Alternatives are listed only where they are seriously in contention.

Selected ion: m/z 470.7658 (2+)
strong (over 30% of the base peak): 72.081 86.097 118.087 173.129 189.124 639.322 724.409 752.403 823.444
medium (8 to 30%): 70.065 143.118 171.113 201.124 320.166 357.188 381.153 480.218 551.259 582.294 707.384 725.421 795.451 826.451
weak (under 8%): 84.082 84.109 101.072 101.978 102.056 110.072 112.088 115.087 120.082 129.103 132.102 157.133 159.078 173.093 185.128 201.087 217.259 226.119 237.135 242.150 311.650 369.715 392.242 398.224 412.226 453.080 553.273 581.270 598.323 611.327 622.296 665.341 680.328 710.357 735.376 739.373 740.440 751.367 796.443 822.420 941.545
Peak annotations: 118.087 is y1 +V, 189.124 is y2 +A, 740.440 is y7, 201.087 is b2 +AE, 357.188 is b3 +R, 582.294 is b5 +PQ, 639.322 is b6 +G, 320.166 is b6²⁺, 752.403 is b7 +L, 823.444 is b8 +A, 412.226 is b8²⁺, 171.113 is y2-H2O, 622.296 is b6-NH3, 311.650 is b6-NH3²⁺, 735.376 is b7-NH3, 173.093 is a2, 611.327 is a6, 724.409 is a7, 795.451 is a8, 157.133 is int LA-CO, 185.128 is int LA, 226.119 is int PQ, 242.150 is int GLA, 70.065 is imm(P), 72.081 is imm(V), 86.097 is imm(L/I), 101.072 is imm(Q), 102.056 is imm(E), 112.088 is imm(R-NH3)
Leading candidate: AERPQGLAV
Confidence in the match: confident
Calculated monoisotopic mass: 939.5138 Da; Precursor mass error: +3.5 ppm; Share of listed intensity explained: 74%; Cleavages seen: 6 of 8; Protein: Carbonic anhydrase 14 (CA14, Q9ULX7); Taxon: Homo sapiens; Neutral mass: 939.517 Da

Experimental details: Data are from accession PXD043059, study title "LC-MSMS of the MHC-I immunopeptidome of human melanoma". The sample was prepared from Homo sapiens. Recorded for this sample: extract: MHC class I immunoprecipitated peptides. No enzymatic digestion preceded the measurement of these peptides. Mass spectrometer: orbitrap.